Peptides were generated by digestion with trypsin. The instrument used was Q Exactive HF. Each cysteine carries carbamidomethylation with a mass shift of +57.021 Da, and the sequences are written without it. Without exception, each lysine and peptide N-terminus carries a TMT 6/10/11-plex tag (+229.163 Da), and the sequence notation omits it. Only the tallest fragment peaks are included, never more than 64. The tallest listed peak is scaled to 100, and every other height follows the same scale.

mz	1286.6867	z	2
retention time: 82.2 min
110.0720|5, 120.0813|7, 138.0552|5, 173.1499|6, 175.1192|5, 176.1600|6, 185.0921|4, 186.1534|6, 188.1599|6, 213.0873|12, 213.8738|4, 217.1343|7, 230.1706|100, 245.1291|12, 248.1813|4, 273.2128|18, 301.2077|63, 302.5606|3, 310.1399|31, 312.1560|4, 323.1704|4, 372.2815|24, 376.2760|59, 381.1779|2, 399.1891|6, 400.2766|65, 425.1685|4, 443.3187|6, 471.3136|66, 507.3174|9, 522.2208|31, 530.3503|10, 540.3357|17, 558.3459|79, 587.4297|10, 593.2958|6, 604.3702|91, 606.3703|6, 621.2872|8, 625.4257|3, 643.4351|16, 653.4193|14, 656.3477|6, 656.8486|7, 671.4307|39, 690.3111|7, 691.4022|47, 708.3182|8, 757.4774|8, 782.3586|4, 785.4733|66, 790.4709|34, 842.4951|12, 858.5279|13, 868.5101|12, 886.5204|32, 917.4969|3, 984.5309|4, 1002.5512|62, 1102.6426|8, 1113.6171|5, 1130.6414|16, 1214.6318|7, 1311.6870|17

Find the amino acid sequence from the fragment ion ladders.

With a charge of 2+, the precursor at m/z 1286.6867 amounts to 2571.359 Da as a neutral molecule.

Start at 19.018 (water plus a proton) and follow the y series from the C-terminus:
y1 376.2760: +357.2582 = K(+229.16)
y2 507.3174: +131.0414 = M
y3 604.3702: +97.0528 = P
y4 691.4022: +87.0320 = S
y5 790.4709: +99.0687 = V
y7 1002.5512: +212.0803 = a gap that may be D + P (this step gives no order)
y9 1214.6318: +212.0806 = a gap that may be D + P (this step gives no order)
y10 1311.6870: +97.0552 = P
The last y ion falls 1260.68 short of MH+, which corresponds to a gap that this step does not resolve

Series: b; read from: N-terminus; start: a proton (1.007):
b1 301.2077: +300.2004 = A with the terminal +229.16
b2 400.2766: +99.0689 = V
b3 471.3136: +71.0370 = A
b4 558.3459: +87.0323 = S
b5 671.4307: +113.0848 = L/I
b6 785.4733: +114.0426 = N
b7 886.5204: +101.0471 = T
b9 1130.6414: +244.1210 = a gap that may be F + P, or L/I + M (this step gives no order)

b 1130.6414 plus y 1311.6870 differs from the neutral mass plus two protons by 131.05 = M

Combined: AVASLNT<gap 244.1210>MP<gap 212.0806><gap 212.0803>VSPMK. These steps give only the mass of each gap. Read L as L or I.

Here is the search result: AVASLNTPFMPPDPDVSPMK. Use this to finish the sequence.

244.1210 = PF (calculated 244.121)
212.0806 = PD (calculated 212.080)
212.0803 = PD (calculated 212.080)
Peptide mass: 2571.348 Da (calculated).

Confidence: very strong, 99%
Ions assigned:
230.1706 whole tag
604.3702 y(3)
558.3459 b(4)
471.3136 b(3)
785.4733 b(6)
400.2766 b(2)
301.2077 b(1)
1002.5512 y(7)
376.2760 y(1)
691.4022 y(4)
671.4307 b(5)
790.4709 y(5)
886.5204 b(7)
310.1399 internal PPD
522.2208 internal PPDPD
372.2815 a(2)
273.2128 a(1)
1311.6870 y(10)
540.3357 b(4)-18
643.4351 a(5)
1130.6414 b(9)
653.4193 b(5)-18
858.5279 a(7)
245.1291 internal PF
868.5101 b(7)-18
213.0873 internal PD
530.3503 a(4)
507.3174 y(2)
621.2872 internal PPDPDV
1102.6426 a(9)
757.4774 a(6)
656.8486 y(10)^2 iso1
217.1343 internal PF-28
120.0813 imm. F
1214.6318 y(9)
443.3187 a(3)
399.1891 internal PDVS
656.3477 y(10)^2
1113.6171 b(9)-17
425.1685 internal PDPD
312.1560 internal PDV
185.0921 internal SP